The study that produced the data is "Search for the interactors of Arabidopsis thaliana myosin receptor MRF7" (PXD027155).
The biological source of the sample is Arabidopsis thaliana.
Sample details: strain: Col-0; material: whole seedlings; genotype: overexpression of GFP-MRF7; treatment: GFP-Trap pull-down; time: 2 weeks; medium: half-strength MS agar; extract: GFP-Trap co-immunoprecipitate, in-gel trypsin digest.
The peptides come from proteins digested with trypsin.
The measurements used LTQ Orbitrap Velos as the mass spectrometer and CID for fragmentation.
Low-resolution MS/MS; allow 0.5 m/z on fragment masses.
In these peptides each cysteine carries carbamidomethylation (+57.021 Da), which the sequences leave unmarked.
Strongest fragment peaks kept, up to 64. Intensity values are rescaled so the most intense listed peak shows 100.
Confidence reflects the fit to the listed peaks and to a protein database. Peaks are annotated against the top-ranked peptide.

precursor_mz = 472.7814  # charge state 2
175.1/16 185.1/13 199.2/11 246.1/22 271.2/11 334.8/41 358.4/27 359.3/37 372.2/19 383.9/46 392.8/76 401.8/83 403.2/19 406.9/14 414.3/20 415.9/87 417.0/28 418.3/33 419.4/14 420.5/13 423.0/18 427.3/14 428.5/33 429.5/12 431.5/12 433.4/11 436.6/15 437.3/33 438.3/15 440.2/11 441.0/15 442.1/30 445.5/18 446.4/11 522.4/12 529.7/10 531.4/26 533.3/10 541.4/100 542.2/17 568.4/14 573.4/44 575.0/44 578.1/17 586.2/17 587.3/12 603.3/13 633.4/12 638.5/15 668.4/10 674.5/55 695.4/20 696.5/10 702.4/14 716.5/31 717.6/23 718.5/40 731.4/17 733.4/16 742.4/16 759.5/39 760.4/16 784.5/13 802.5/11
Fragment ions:
  175.1 y1 +R
  246.1 y2 +A
  359.3 y3 +L
  573.4 y5 +TL
  674.5 y6 +T
  802.5 y7 +Q
  401.8 y7++
  437.3 y8++ +A
  271.2 b3 +AAQ
  372.2 b4 +T
  586.2 b6 +TL
  568.4 b6-H2O
Peptide: AAQTTLLAR 99%
Chemical formula: C40H73N13O13
Monoisotopic mass: 943.5451 Da
Error: +3.3 ppm
Matched intensity: 23%
Precursor neutral mass: 943.548 Da